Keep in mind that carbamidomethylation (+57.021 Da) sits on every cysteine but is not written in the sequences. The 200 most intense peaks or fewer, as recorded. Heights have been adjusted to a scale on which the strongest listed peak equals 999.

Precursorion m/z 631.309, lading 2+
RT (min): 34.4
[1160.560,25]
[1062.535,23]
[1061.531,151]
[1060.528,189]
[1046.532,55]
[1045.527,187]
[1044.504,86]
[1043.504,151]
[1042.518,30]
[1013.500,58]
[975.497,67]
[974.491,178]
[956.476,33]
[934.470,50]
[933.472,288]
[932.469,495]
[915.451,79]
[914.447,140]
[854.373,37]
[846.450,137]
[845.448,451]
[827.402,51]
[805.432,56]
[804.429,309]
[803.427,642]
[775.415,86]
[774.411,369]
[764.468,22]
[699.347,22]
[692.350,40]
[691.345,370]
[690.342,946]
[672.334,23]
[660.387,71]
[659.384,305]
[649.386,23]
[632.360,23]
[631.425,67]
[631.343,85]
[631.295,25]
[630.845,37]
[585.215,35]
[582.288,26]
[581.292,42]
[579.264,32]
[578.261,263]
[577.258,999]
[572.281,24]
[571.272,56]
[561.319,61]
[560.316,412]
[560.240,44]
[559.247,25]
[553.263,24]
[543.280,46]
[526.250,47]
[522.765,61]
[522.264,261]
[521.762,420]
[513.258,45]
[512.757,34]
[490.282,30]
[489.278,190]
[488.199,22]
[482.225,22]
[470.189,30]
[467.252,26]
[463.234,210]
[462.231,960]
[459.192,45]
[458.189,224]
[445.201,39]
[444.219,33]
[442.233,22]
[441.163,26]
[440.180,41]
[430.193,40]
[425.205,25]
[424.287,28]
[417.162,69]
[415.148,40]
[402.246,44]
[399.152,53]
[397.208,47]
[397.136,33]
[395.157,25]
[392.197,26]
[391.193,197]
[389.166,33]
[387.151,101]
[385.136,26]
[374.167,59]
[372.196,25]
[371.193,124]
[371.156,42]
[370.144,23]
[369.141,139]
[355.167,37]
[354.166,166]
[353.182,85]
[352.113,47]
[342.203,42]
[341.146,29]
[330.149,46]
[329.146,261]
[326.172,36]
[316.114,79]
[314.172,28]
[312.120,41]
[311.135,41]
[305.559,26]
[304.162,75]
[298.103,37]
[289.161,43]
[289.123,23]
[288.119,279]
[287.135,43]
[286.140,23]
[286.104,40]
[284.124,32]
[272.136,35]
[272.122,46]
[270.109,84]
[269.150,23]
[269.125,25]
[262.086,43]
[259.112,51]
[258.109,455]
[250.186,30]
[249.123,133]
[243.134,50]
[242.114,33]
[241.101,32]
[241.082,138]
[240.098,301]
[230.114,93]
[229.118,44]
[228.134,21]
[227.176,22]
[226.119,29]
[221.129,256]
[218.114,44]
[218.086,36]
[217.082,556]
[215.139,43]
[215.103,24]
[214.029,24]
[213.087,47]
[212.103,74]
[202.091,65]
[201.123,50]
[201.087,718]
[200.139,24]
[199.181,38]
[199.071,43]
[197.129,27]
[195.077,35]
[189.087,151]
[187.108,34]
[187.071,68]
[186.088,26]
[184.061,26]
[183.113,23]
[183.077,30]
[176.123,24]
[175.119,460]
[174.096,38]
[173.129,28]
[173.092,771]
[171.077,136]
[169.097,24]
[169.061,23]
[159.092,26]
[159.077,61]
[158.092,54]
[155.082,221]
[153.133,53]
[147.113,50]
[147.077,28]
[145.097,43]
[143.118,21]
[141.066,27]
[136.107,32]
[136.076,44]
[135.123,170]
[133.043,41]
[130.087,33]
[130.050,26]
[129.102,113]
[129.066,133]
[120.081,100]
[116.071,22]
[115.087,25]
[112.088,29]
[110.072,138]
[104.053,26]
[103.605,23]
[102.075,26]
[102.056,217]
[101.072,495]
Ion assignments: immonium E (102.06), immonium R-NH3 (112.09), y1-NH3 (158.09), y1 (175.12), y1 M+1 (176.12), a2 (189.09), b2-H2O (199.07), b2 (217.08), b2 M+1 (218.09), b3-H2O (270.11), y2-NH3 (272.14), internal ADV (286.14), b3 (288.12), b3 M+1 (289.12), y2 (289.16), internal DAE-H2O (298.10), internal DAE (316.11), internal DAEA (387.15), a4 (389.17), b4-H2O (399.15), y3 (402.25), b4 (417.16), b5-H2O (470.19), b5 (488.20), y4 (489.28), y4 M+1 (490.28), y5 (560.32), y5 M+1 (561.32), b6-H2O (585.22), y6 (659.38), y6 M+1 (660.39), y7 (774.41), y7 M+1 (775.42), y8 (845.45), y8 M+1 (846.45), y9-H2O (956.48), y9 (974.49), y9 M+1 (975.50), y10 (1045.53), y10 M+1 (1046.53), y11 (1160.56)
Match: TDAEADVASLNR
Estimated confidence: strong
Other candidates: none close
Formula: C50H84N16O22 | Theoretical neutral mass: 1260.5946 Da | Intensity explained: 24% | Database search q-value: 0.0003 | Peptide ends: one end was not made by the enzyme | Order not shown by the fragments: none

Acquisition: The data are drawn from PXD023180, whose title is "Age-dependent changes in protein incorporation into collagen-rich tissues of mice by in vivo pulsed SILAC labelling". Sample species: Mus musculus. Conditions of this sample: treatment: pulsed SILAC heavy lysine diet. The proteins had been digested by trypsin. The spectra were recorded with HCD fragmentation.